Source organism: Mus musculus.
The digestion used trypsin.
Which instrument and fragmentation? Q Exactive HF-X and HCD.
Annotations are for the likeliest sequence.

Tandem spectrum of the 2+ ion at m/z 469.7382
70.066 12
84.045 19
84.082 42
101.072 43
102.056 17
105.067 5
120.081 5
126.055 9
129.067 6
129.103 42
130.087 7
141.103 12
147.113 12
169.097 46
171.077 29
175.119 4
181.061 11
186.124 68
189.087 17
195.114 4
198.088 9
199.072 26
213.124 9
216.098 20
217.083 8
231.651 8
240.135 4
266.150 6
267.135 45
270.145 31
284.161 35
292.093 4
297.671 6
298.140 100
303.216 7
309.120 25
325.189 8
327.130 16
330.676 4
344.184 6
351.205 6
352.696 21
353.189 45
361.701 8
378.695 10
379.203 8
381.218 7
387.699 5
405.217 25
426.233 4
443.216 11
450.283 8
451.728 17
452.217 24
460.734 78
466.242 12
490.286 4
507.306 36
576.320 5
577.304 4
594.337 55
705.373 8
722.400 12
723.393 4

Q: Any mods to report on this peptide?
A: No, nothing to report.

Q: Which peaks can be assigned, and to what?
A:
mz,ion
84.045,immonium E-H2O
84.082,immonium K-NH3
101.072,immonium Q
102.056,a1
120.081,immonium F
129.103,y1-H2O
130.087,y1-NH3
147.113,y1
189.087,a2
199.072,b2-H2O
217.083,b2
297.671,y5++
303.216,y2
327.130,b3-H2O
352.696,y6-H2O++
353.189,y6-NH3++
361.701,y6++
405.217,y7++
450.283,y3
460.734,prec-H2O++
490.286,y4-NH3
507.306,y4
576.320,y5-H2O
577.304,y5-NH3
594.337,y5
705.373,y6-NH3
722.400,y6

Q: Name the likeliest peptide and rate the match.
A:
#1 ESQSGFRK - 99%

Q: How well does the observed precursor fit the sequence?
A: Referenced to the computed m/z of 469.7381, the error is +0.1 ppm.

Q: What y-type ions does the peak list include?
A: y1, y2, y3, y4, y5, y6 and y7.

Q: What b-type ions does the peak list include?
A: b2.

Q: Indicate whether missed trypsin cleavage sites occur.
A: The missed-cleavage count is 1, with no cut after R7.